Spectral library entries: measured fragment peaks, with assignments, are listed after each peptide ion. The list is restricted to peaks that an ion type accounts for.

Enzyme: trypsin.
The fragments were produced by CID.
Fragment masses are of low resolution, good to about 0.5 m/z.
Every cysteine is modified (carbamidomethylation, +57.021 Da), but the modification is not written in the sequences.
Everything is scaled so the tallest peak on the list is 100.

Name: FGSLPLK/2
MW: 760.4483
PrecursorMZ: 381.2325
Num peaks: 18
129.1 7 y1-H2O
147.1 12 y1
177.0 12 a2
205.1 42 b2
242.2 2 y2-H2O
292.2 11 b3
357.3 5 y3
387.2 7 b4-H2O
405.3 4 b4
470.3 18 y4
471.4 3 y4 isotope
484.2 2 b5-H2O
539.3 21 y5-H2O
557.3 100 y5
558.3 21 y5 isotope
587.3 2 a6
596.3 26 y6-H2O
614.3 100 y6
P(correct): 99%